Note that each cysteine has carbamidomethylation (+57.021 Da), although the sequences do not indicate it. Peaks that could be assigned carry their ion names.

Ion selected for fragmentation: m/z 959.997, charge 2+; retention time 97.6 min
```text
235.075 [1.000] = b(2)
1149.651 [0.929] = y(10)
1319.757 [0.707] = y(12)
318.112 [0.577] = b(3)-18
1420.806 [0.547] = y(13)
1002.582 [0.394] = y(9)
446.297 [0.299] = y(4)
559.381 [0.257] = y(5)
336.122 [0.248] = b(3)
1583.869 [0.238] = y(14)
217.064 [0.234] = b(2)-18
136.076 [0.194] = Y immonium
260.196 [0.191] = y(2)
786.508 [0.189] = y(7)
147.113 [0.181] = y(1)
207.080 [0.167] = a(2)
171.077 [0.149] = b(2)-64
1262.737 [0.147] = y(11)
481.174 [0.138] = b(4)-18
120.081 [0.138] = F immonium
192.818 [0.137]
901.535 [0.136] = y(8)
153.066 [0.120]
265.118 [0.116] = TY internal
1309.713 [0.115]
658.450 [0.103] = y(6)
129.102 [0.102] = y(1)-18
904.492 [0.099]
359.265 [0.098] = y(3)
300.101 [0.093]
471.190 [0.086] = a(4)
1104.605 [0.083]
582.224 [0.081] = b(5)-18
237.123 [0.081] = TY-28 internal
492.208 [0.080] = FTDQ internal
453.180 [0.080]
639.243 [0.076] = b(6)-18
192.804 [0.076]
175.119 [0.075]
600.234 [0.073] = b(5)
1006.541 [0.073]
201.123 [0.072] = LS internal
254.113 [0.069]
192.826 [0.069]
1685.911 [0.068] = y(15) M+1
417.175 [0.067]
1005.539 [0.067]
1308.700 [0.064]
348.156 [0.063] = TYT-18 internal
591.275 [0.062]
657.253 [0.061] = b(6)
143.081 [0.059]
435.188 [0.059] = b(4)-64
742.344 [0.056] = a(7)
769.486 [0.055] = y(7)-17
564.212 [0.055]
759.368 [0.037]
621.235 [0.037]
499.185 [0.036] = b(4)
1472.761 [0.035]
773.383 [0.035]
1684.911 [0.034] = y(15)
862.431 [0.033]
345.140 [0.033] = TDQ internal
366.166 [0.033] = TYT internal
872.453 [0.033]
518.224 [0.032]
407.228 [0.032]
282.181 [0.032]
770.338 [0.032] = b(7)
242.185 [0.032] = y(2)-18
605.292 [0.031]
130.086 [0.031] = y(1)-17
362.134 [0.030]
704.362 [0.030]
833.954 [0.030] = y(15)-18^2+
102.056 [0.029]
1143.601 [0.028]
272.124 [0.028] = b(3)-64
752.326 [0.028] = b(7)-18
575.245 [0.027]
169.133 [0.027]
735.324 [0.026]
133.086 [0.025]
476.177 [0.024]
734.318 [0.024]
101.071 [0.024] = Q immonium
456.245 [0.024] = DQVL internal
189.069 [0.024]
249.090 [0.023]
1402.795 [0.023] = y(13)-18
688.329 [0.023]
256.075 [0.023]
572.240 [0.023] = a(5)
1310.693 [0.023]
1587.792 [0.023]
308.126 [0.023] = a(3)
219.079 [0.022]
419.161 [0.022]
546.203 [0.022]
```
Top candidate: M[+15.9949]STYTGIFTDQVLSVLK, secure, 99%
Modified residues: oxidation on M1 | Share of listed intensity explained: 79% | Backbone bonds with an ion: 15 of 16 | From protein: Apolipoprotein C-II (APOC2, P02655) | Position in protein: 82-98 | Measured neutral mass: 1917.979 Da | Order not shown by the fragments: M1-S2
Further peaks fit a co-eluting peptide: MSLDYGFVTPLTSMSIR (2+, m/z 959.48): y(1) 175.119, b(2) 219.079, y(8) 904.492, y(9) 1005.539, y(10) 1104.605, y(12) 1308.700

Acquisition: Species sampled: Homo sapiens. Recorded for this sample: extract: depleted plasma, basic reversed-phase peptide fraction; fraction: 1. Precursors were fragmented using HCD.